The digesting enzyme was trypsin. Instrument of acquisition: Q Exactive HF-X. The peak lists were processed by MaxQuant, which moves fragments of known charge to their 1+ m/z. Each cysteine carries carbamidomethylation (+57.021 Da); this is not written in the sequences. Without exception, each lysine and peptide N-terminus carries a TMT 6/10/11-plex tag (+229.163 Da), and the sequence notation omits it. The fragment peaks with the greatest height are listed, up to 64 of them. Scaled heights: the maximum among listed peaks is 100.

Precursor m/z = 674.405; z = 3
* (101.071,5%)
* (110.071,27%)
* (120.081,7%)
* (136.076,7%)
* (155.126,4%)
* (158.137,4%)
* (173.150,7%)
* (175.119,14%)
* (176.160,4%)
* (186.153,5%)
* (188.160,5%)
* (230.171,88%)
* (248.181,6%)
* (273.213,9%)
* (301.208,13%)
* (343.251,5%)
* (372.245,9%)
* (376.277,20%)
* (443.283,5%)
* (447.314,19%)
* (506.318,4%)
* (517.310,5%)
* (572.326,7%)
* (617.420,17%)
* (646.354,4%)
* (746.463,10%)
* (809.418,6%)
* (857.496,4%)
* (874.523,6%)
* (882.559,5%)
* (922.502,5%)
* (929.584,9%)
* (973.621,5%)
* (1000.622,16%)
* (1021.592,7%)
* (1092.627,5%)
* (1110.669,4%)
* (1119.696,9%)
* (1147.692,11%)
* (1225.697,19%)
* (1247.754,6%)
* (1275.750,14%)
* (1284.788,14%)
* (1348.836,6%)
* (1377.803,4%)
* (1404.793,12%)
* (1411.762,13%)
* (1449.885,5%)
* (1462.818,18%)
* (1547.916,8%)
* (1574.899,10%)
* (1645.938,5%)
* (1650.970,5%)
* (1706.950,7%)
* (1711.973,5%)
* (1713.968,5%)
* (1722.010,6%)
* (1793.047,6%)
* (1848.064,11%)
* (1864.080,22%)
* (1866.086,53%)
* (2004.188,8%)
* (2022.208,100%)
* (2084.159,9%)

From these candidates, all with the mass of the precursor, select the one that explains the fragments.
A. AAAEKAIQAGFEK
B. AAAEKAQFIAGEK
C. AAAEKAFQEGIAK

C, AAAEKAFQEGIAK. The b and y ion matches total 11 for A, 13 for B and 19 for C.

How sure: 0.99
Explained peaks:
imm Q: 101.07
imm F: 120.08
tag ion: 230.17
a1: 273.21
b1: 301.21
b2: 372.25
y1: 376.28
b3: 443.28
y2: 447.31
b4: 572.33
y4: 617.42
y5: 746.46
y6-NH3: 857.50
y6: 874.52
b5: 929.58
b6: 1000.62
y7: 1021.59
y8: 1092.63
a7: 1119.70
b7: 1147.69
a8: 1247.75
b8: 1275.75
b9: 1404.79
y9: 1449.89
b11: 1574.90
b12: 1645.94